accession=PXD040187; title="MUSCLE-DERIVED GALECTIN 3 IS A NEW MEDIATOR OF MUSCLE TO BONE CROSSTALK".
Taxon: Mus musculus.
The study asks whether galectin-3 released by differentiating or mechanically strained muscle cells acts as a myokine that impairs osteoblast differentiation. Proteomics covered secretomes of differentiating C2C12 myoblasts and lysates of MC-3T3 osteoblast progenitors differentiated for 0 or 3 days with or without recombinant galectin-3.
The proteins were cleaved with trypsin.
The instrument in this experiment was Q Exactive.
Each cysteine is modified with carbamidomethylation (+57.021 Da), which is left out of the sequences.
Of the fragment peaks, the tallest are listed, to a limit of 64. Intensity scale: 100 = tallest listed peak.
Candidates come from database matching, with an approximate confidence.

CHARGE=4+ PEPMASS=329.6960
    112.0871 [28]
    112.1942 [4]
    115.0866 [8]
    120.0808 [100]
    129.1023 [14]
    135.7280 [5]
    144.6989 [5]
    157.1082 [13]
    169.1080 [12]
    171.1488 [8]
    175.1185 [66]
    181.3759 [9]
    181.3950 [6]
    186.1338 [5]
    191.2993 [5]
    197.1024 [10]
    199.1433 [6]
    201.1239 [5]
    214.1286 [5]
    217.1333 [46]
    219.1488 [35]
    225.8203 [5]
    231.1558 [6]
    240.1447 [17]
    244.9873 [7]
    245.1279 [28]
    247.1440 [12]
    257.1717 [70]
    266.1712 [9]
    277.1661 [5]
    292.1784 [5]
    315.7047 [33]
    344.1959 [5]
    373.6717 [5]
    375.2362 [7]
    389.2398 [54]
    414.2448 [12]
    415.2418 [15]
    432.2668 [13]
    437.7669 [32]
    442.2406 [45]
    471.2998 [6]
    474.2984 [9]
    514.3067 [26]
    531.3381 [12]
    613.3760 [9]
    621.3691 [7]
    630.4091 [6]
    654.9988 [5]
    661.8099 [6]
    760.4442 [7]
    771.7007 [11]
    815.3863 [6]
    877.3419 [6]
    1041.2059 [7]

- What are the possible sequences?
  RGDLPFVVTRR
P(correct): 99%

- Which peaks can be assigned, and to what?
  m/z 120.08: immonium F
m/z 175.12: y1
m/z 389.24: y6^2
m/z 217.13: internal PF-CO
m/z 442.24: b4
m/z 219.15: internal FV-CO
m/z 315.70: y5^2
m/z 437.77: y7^2
m/z 112.09: immonium R-NH3
m/z 245.13: internal PF
m/z 514.31: y4-NH3
m/z 415.24: y3-NH3
m/z 157.11: y1-H2O
m/z 432.27: y3
m/z 247.14: internal FV
m/z 414.24: a4
m/z 531.34: y4
m/z 197.10: b2-NH3
m/z 613.38: y5-NH3
m/z 266.17: y4^2
m/z 171.15: internal VV-CO
m/z 760.44: y6-NH3
m/z 199.14: internal VV
m/z 630.41: y5
m/z 344.20: internal PFV
m/z 292.18: y7^3
m/z 201.12: internal VT
m/z 186.13: a2
m/z 214.13: b2

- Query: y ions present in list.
  y1, y3, y4, y5, y6 and y7.

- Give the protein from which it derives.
  Myosin-9 (Myh9, Q8VDD5), residues 1923 to 1933.